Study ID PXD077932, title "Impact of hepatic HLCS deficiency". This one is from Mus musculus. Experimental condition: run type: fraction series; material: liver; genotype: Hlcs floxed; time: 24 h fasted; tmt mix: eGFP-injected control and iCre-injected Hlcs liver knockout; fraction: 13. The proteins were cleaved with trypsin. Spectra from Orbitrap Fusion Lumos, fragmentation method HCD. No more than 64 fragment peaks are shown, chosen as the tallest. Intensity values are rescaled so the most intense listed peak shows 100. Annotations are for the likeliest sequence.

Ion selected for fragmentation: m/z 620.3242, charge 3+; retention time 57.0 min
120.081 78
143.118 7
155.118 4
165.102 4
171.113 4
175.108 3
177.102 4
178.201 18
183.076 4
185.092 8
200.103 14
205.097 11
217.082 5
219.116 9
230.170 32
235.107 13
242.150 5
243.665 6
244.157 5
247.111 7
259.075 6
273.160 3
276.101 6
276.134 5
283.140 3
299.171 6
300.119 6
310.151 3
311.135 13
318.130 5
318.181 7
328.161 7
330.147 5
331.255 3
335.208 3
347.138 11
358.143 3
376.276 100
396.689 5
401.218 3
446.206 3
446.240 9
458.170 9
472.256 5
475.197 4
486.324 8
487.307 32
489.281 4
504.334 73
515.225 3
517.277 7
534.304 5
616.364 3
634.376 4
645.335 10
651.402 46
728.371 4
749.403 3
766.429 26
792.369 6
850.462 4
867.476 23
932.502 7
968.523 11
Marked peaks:
m/z 376.276: y1
m/z 504.334: y2
m/z 651.402: y3
m/z 766.429: y4
m/z 867.476: y5
m/z 968.523: y6
m/z 534.304: y7^2+
m/z 205.097: b2
m/z 318.181: b3
m/z 446.240: b4
m/z 517.277: b5
m/z 645.335: b6
m/z 792.369: b7
m/z 486.324: y2-H2O
m/z 487.307: y2-NH3
m/z 244.157: y2-NH3^2+
m/z 634.376: y3-NH3
m/z 749.403: y4-NH3
m/z 728.371: b7-CH4SO
m/z 177.102: a2
m/z 489.281: a5
m/z 143.118: int. GI-CO
m/z 171.113: int. GI
m/z 200.103: int. QA
m/z 217.082: int. TD
m/z 219.116: int. M[+15.9949]V-CO
m/z 242.150: int. IQ
m/z 247.111: int. M[+15.9949]V
m/z 276.101: int. QM[+15.9949]
m/z 276.134: int. FQ
m/z 299.171: int. GIQ
m/z 300.119: int. TTD-H2O
m/z 318.130: int. TTD
m/z 328.161: int. QAQ
m/z 347.138: int. AQM[+15.9949]
m/z 446.206: int. AQM[+15.9949]V
m/z 475.197: int. QAQM[+15.9949]
m/z 120.081: imm F
m/z 230.170: whole tag
Candidates, best first:
1) FGIQAQM[+15.9949]VTTDFQK[+229.1629] (prob. 99%)
Modified residues: oxidation on M7 and a TMT 6/10/11-plex tag on K14
Theoretical neutral mass: 1857.9498 Da
Bonds covered: 12 of 13
Source protein: Proteasome subunit beta type-3 (Psmb3, Q9R1P1)
Position in protein: 28-41
Observed mass: 1857.951 Da
Residues the ladder does not order: F1-G2